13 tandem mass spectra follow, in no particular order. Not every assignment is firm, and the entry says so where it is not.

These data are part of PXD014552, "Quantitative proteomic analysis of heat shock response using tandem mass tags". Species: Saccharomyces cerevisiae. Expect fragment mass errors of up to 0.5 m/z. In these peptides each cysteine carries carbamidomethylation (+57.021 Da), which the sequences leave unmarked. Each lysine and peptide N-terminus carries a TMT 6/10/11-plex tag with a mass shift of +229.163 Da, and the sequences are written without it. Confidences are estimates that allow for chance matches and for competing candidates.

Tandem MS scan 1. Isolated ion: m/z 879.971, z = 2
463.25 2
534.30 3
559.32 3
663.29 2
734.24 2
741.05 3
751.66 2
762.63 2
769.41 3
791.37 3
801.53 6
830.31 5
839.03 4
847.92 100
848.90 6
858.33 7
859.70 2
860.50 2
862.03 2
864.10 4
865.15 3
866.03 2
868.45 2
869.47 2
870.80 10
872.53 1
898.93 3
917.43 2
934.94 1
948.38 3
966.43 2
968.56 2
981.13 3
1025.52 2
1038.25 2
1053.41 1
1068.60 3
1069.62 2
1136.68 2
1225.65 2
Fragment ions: none made
Proposed peptide: not identified
Neutral mass: 1757.927 Da

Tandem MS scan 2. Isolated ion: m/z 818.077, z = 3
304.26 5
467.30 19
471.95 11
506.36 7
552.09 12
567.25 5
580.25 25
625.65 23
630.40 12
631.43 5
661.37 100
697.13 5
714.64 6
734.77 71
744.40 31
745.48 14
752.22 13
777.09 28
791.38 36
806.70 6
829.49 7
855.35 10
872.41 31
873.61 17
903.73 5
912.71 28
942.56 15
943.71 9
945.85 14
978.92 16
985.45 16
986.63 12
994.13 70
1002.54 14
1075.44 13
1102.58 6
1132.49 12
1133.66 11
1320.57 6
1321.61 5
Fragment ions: y2 = 304.26 | y3 = 467.30 | b7(2+) = 471.95 | b8(2+) = 552.09 | y8(2+) = 567.25 | b9(2+) = 625.65 | y4 = 630.40 | y4 isotope = 631.43 | b5 = 714.64 | b11(2+) = 734.77 | y5 = 744.40 | y5 isotope = 745.48 | b12(2+) = 791.38 | b6 = 829.49 | y6-NH3 or b13(2+) = 855.35 | y6 = 872.41 | y6 isotope = 873.61 | b7 = 942.56 | b7 isotope = 943.71 | y7 = 985.45 | y7 isotope = 986.63 | b8 = 1102.58 | y8 = 1132.49 | b10 = 1320.57 | b10 isotope = 1321.61
Proposed peptide: GVTVQDICFAFLQNYYER (99%)
Neutral mass: 2451.209 Da

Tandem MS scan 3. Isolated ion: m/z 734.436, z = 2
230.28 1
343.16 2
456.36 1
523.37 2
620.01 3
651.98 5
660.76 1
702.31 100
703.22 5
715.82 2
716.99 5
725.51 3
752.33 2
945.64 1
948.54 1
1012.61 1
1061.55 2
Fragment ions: none made
Proposed peptide: no reliable match
Neutral mass: 1466.857 Da

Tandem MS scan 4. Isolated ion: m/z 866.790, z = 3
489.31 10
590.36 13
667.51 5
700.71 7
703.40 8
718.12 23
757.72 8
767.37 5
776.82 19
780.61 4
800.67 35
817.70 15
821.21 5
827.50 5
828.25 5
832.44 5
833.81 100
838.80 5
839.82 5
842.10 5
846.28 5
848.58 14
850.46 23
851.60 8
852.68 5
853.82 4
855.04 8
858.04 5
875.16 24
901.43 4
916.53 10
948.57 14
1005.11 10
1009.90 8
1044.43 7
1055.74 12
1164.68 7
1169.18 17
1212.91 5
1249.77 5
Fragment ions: none made
Proposed peptide: no confident match
Neutral mass: 2597.348 Da

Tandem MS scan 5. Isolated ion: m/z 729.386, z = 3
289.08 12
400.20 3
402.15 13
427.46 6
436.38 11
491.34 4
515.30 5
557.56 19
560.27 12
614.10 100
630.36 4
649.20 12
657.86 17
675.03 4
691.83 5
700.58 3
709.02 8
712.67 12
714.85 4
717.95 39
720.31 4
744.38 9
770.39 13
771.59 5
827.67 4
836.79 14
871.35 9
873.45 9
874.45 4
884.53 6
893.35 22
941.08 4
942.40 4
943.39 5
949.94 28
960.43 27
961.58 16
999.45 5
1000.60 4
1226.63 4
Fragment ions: y2 = 289.08 | b2 = 400.20 | y3 = 402.15 | b6(2+) = 436.38 | y4 = 515.30 | b8(2+) = 557.56 | b3 = 560.27 | b9(2+) = 614.10 | y5 = 630.36 | y12(2+) = 709.02 | y6 = 744.38 | b5 = 770.39 | b5 isotope = 771.59 | b13(2+) = 836.79 | b6 = 871.35 | y7 = 873.45 | y7 isotope = 874.45 | y8-H2O = 942.40 | y8-NH3 = 943.39 | b15(2+) = 949.94 | y8 = 960.43 | y8 isotope = 961.58 | b7 = 999.45 | b7 isotope = 1000.60 | b9 = 1226.63
Proposed peptide: VACPLTQNLSENDLINR (99%)
Neutral mass: 2185.136 Da

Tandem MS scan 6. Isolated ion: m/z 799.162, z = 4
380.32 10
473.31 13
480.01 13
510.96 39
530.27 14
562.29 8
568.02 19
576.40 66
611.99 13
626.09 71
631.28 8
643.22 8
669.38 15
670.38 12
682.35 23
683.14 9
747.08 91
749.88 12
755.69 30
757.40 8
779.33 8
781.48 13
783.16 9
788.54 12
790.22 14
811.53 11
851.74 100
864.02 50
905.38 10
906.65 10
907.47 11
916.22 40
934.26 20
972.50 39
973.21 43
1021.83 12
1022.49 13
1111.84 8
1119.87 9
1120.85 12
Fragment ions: none made
Proposed peptide: unidentified
Neutral mass: 3192.619 Da

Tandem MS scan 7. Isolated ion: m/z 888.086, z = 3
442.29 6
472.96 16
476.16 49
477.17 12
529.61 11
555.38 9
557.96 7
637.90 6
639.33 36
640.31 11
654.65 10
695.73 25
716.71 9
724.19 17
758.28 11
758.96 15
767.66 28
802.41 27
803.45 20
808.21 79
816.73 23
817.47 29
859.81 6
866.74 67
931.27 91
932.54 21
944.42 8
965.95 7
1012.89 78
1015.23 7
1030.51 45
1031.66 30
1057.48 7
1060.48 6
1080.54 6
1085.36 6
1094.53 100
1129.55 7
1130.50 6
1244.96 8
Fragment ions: b6(2+) = 472.96 | y4 = 476.16 | y4 isotope = 477.17 | b7(2+) = 529.61 | b8(2+) = 557.96 | y5 = 639.33 | y5 isotope = 640.31 | b10(2+) = 695.73 | b11(2+) = 724.19 | b12-H2O(2+) = 758.28 | b12(2+) = 767.66 | y6 = 802.41 | b13-H2O(2+) = 808.21 | b13(2+) = 816.73 | y15(2+) = 859.81 | b14(2+) = 866.74 | y7 or b15(2+) = 931.27 | b6 = 944.42 | b16(2+) = 1012.89 | y8 = 1030.51 | y8 isotope = 1031.66 | b7 = 1057.48 | y9 = 1129.55 | y9 isotope = 1130.50 | b20(2+) = 1244.96
Proposed peptide: YHGEVEIGCDGSVVEYYPGFR (99%)
Neutral mass: 2661.236 Da

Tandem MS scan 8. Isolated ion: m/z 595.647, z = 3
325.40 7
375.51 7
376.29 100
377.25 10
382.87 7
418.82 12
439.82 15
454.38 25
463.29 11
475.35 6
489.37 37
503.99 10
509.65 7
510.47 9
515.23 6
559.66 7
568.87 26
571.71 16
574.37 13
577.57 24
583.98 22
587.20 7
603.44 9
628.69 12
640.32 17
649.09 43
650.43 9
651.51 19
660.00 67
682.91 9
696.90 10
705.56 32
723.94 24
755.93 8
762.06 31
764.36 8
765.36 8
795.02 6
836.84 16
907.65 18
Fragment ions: y3(2+) = 325.40 | y1 = 376.29 | y1 isotope = 377.25 | y4(2+) = 382.87 | b6(2+) = 418.82 | y5(2+) = 439.82 | b7(2+) = 454.38 | y6(2+) = 475.35 | y2 = 489.37 | b10(2+) = 649.09 | b4 = 650.43 | b11(2+) = 705.56 | y4 = 764.36 | b5 = 765.36 | b7 = 907.65
Proposed peptide: SIGYDAANDCIK (99%)
Neutral mass: 1783.919 Da

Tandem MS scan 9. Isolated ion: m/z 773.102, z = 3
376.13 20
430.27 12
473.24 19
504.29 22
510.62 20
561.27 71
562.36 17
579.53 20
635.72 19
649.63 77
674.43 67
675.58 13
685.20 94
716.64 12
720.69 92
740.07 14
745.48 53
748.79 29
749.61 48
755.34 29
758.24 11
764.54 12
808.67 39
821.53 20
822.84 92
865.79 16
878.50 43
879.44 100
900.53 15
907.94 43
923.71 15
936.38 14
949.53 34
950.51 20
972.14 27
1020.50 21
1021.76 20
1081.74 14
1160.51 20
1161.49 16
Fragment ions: y1 = 376.13 | y2-NH3 = 430.27 | b3 = 473.24 | y3 = 504.29 | y4 = 561.27 | y4 isotope = 562.36 | y10(2+) = 579.53 | y11(2+) = 635.72 | b10(2+) = 649.63 | y5 = 674.43 | y5 isotope = 675.58 | b11(2+) = 685.20 | b12(2+) = 720.69 | b13-H2O(2+) = 740.07 | b13(2+) = 748.79 | y6 = 821.53 | b14(2+) = 822.84 | y7 = 878.50 | b15(2+) = 879.44 | b7 = 900.53 | b16(2+) = 907.94 | b17(2+) = 936.38 | y8 = 949.53 | y8 isotope = 950.51 | y9 = 1020.50 | b9 = 1160.51 | b9 isotope = 1161.49
Proposed peptide: SGVPGCIFIHAAGFIGGAK (99%)
Neutral mass: 2316.284 Da

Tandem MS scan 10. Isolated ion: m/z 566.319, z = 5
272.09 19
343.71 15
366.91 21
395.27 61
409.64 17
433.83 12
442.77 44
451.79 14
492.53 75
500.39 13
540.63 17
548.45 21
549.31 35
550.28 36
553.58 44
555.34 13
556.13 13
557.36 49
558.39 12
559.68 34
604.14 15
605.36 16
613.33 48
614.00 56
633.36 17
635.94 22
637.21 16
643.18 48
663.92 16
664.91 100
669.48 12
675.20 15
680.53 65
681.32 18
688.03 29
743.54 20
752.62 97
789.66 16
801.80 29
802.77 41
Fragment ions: b2(2+) = 343.71 | y6(2+) = 395.27 | b4(2+) = 442.77 | y7(2+) = 451.79 | b5(2+) = 492.53 | b6(2+) = 549.31 | b7(2+) = 613.33 | b2-NH3 = 669.48 | b14(3+) = 680.53 | y11(2+) = 688.03 | y12(2+) = 752.62 | y13(2+) = 801.80
Proposed peptide: VKPTVNQVETHPHLPQM[+15.9949]ELR (99%)
Neutral mass: 2826.559 Da

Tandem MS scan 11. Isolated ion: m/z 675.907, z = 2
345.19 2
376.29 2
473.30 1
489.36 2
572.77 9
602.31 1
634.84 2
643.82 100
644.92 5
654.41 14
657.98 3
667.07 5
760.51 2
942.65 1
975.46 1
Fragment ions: none made
Proposed peptide: no confident match
Neutral mass: 1349.799 Da

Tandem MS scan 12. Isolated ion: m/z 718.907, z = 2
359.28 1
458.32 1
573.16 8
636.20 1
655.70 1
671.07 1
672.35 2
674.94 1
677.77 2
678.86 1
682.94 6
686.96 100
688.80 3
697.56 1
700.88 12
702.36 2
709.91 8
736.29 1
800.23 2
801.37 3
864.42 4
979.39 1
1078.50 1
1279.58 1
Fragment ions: none made
Proposed peptide: no reliable match
Neutral mass: 1435.799 Da

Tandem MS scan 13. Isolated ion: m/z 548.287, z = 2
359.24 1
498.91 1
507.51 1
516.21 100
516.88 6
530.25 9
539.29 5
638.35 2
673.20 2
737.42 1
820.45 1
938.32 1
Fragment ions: none made
Proposed peptide: unknown
Neutral mass: 1094.559 Da